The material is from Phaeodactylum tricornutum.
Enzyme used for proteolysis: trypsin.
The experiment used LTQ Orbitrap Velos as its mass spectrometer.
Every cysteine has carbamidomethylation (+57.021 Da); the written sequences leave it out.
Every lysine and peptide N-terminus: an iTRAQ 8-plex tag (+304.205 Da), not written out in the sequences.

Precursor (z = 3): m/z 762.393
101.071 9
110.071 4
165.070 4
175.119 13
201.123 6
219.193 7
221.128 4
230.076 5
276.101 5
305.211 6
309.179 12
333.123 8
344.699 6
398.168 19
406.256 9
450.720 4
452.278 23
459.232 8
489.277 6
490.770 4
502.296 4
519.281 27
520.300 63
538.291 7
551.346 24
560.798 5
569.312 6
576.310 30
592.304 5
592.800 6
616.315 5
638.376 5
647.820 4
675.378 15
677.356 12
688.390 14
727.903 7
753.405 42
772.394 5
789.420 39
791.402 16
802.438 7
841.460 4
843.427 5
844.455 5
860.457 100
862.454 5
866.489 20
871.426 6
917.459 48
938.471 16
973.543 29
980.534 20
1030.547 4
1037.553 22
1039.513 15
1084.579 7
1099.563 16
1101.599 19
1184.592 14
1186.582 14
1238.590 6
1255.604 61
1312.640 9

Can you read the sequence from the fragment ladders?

The 3+ precursor ion, m/z 762.393, has neutral mass 2284.157 Da.

y series, read from the C-terminus, starting from water plus a proton (19.018):
y1 175.119: +156.101 = R
y(n) 489.277: +314.158 = an unread stretch
y(n) 576.310: +87.033 = S
y(n) 675.378: +99.068 = V
y(n) 789.420: +114.042 = N
y(n) 860.457: +71.037 = A
y(n) 973.543: +113.086 = L/I
y(n) 1101.599: +128.056 = Q
Going from the last y ion to the whole peptide (MH+): 1183.57 = an unread stretch

The b series is read from the N-terminus and starts from a proton (1.007):
b1 452.278: +451.271 = F with the terminal +304.21
b2 551.346: +99.068 = V
b3 638.376: +87.030 = S
b4 753.405: +115.029 = D
b5 866.489: +113.084 = L/I
b6 980.534: +114.045 = N
b7 1037.553: +57.019 = G
b8 1184.592: +147.039 = M(+15.99)
b9 1312.640: +128.048 = Q

Together the steps give FVSDLNGM[+15.9949]QLANVS[314.158 Da]R, with each open stretch written as its mass. Read L as L or I.

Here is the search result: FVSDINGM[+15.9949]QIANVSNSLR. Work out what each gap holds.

314.158 Da is NSL, whose residues add up to 314.159.
Whole peptide: calculated 2284.179 Da, measured 2284.157.

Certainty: high
Annotation:
- 101.07: immonium Q
- 175.12: y1
- 201.12: int(SL)
- 276.10: int(M[+15.9949]Q)
- 305.21: cleaved tag
- 333.12: int(GM[+15.9949]Q)
- 452.28: b1
- 489.28: y4
- 551.35: b2
- 576.31: y5
- 616.32: y11-NH3 2+
- 638.38: b3
- 675.38: y6
- 753.41: b4
- 772.39: y7-NH3
- 789.42: y7
- 843.43: y8-NH3
- 860.46: y8
- 866.49: b5
- 917.46: y17 2+
- 973.54: y9
- 980.53: b6
- 1037.55: b7
- 1084.58: y10-NH3
- 1101.60: y10
- 1184.59: b8
- 1312.64: b9